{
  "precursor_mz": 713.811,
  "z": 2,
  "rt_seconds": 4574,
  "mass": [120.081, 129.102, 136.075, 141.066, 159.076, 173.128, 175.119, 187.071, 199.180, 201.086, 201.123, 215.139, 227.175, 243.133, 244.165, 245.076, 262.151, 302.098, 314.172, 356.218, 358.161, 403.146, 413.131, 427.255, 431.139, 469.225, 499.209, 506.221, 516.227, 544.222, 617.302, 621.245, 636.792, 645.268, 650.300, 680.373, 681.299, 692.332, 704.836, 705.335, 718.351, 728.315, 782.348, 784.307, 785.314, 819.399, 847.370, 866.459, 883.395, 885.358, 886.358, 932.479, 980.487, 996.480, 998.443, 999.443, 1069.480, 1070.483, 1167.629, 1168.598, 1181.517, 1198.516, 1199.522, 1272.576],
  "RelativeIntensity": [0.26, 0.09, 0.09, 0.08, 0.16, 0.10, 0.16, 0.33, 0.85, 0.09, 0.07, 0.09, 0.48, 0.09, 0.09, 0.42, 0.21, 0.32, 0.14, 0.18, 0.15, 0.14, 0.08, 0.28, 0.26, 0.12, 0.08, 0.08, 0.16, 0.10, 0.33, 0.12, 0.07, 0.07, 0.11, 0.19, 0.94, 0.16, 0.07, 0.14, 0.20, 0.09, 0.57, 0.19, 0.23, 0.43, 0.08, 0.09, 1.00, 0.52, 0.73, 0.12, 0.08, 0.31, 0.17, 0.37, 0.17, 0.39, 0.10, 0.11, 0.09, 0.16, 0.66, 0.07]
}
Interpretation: GEDELTTPDFM(ox)R
How sure: 0.99
Close rivals: none
Calculated mass: 1425.6082 Da
Cleavages seen: 8 of 11
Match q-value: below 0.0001
What each peak is:
- 883.395: y7
- 681.299: y5
- 782.348: y6
- 819.399: y7-64
- 617.302: y5-64
- 187.071: b2
- 302.098: b3
- 996.480: y8
- 431.139: b4
- 120.081: Imm-F
- 718.351: y6-64
- 159.076: a2
- 516.227: a5
- 175.119: y1
- 358.161: internal DEL
- 403.146: a4
- 469.225: y3
- 932.479: y8-64
- 544.222: b5
- 728.315: b7-18
- 413.131: b4-18
- 645.268: b6
Looks chimeric with: LIEAITYDEDSR [z=2] - b2 227.175, y2 262.151, b3 356.218, b4 427.255, y4 506.221, y5 621.245, y6 784.307, y7 885.358, y8 998.443, y9 1069.480, y10 1198.516

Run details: The peptides result from digestion with trypsin. The measurements used Orbitrap Exploris 480 as the mass spectrometer and HCD for fragmentation.